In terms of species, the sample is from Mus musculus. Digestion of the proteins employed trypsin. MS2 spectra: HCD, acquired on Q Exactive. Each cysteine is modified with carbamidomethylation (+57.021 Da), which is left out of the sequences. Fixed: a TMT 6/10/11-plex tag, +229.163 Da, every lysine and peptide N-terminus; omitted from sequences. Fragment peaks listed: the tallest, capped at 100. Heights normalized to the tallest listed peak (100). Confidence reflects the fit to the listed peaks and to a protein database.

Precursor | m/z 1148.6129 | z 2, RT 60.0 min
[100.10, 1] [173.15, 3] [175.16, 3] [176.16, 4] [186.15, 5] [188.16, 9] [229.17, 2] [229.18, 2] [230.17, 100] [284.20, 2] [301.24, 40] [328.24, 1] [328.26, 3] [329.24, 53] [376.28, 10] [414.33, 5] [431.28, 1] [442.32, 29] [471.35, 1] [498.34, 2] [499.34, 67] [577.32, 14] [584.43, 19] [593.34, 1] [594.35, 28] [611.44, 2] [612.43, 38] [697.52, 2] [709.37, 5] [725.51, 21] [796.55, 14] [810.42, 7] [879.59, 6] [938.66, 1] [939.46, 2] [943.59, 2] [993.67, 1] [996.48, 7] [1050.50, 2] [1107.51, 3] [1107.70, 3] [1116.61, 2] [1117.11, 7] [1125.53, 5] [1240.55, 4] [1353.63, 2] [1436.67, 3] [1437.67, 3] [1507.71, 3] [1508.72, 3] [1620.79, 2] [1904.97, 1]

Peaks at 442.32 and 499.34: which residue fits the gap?
That is a gap of 57.02, so it matches glycine (G) (residue mass 57.02).

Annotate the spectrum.
y1	376.28
y2	594.35
y3	709.37
y4	810.42
y5	939.46
y6	996.48
y7	1125.53
y8	1240.55
y9	1353.63
b1	329.24
b2	442.32
b3	499.34
b4	612.43
b5	725.51
b6	796.55
b7	943.59
y2-NH3	577.32
y7-H2O	1107.51
y10-CH4SO	1436.67
y11-CH4SO	1507.71
y12-CH4SO	1620.79
b7-CH4SO	879.59
b9-CH4SO	1107.70
a1	301.24
a2	414.33
a3	471.35
a4	584.43
a5	697.52
precursor-CH4SO^2	1116.61
LGI internal	284.20
tag ion	230.17
y10-CH4SO iso1	1437.67
y11-CH4SO iso1	1508.72

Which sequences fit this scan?
VLGILAM(+15.99)IDEGETDW(+31.99)K (prob. 90%)